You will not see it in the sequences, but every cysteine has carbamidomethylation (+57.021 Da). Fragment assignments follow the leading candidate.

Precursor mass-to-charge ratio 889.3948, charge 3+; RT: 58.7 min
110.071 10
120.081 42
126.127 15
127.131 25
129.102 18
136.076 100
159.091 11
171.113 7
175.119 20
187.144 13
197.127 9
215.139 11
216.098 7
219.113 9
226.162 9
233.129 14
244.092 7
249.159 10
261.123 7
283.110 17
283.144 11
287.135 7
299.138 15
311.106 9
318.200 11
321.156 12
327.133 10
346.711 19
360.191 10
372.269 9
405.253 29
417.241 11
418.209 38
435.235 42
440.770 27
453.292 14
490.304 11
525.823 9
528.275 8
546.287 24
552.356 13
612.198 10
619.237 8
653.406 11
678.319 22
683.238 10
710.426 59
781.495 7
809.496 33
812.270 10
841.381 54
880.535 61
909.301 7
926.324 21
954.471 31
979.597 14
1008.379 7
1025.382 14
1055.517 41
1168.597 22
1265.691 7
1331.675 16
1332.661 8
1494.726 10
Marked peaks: y1 +R = 175.119 | y3 +PY = 435.235 | y5 +NE = 678.319 | y6 +Y = 841.381 | y7 +I = 954.471 | y8 +T = 1055.517 | y9 +L = 1168.597 | y10 +Y = 1331.675 | y11 +Y = 1494.726 | b2 +M[Oxidation]Y = 311.106 | b5 +GED = 612.198 | b6 +A = 683.238 | b7 +E = 812.270 | b8 +N = 926.324 | b9 +V = 1025.382 | y2-NH3 = 321.156 | y3-NH3 = 418.209 | b6-CH4SO = 619.237 | b8-NH3 = 909.301 | a2 = 283.110 | internal LT-CO = 187.144 | internal LT-H2O = 197.127 | internal LT = 215.139 | internal EN-CO = 216.098 | internal PY-CO = 233.129 | internal EN = 244.092 | internal PY = 261.123 | internal YY-CO = 299.138 | internal YY = 327.133 | imm F = 120.081 | imm Y = 136.076
Sequences that fit: {"M[Oxidation]YGEDAENVFYYLTIYNEPYR": "99%"}
Modified residues: oxidation on M1 | Monoisotopic mass: 2665.1683 Da | Precursor error: -2.1 ppm | Bonds covered: 15 of 20 | Protein: Pyruvate dehydrogenase E1 component (aceE, A0AA45LD23) | Taxon: Actinosynnema pretiosum

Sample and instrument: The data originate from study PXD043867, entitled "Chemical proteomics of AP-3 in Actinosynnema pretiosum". organism=Actinosynnema pretiosum. The protease here was trypsin. Spectra from Orbitrap Fusion Lumos, fragmentation method HCD.